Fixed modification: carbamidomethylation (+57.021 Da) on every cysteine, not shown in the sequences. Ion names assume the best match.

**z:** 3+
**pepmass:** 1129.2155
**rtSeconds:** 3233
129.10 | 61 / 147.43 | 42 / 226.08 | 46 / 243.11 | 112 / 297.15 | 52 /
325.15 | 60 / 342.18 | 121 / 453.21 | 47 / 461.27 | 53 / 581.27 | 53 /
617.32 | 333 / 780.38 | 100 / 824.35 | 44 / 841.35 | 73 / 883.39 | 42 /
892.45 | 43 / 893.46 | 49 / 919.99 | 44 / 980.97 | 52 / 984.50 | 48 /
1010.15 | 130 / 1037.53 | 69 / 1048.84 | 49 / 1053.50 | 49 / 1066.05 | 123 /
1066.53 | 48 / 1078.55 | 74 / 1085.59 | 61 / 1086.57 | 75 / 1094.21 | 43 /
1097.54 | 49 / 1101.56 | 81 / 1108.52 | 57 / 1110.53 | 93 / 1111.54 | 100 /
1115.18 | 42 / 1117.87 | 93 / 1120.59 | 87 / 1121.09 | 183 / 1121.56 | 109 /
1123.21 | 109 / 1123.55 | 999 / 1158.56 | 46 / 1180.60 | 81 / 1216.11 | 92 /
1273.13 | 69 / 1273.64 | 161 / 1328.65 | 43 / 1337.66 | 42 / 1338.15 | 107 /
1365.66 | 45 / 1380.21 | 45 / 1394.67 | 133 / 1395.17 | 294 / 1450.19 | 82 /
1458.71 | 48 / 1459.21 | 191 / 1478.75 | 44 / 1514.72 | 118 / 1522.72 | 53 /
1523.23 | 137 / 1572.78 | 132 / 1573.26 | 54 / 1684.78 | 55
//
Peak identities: 129.10 = y1-H2O, 226.08 = b2-NH3, 243.11 = b2, 325.15 = b3-NH3, 342.18 = b3, 453.21 = b4-NH3, 581.27 = b5-NH3, 824.35 = b7-NH3, 841.35 = y7, 1053.50 = y9, 1110.53 = b19(2+), 1123.21 = p-H2O(3+), 1123.55 = p-NH3(3+), 1158.56 = b20-NH3(2+), 1273.13 = b22(2+), 1273.64 = b22(2+) iso1, 1328.65 = b23-H2O(2+), 1337.66 = b23(2+), 1338.15 = b23(2+) iso1, 1394.67 = y24(2+), 1395.17 = y24(2+) iso1, 1450.19 = y25-NH3(2+), 1458.71 = y25(2+), 1522.72 = y26(2+), 1523.23 = y26(2+) iso1
Suggested sequence: QNVQQNEDATQYEESILTKLIVESYEGEK
Probability: 90%
Chemical formula: C145H229N37O56 | Theoretical neutral mass: 3384.6209 Da | Precursor mass error: +1.1 ppm | Intensity explained: 49% | Bond coverage: 8 of 28 | Measured neutral mass: 3384.625 Da | Order taken from the database: Q1-N2, N6-K19, I21-V22, S24-K29

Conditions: Sample details: run type: standard. These are HCD spectra. Sample: chemically synthesised peptides.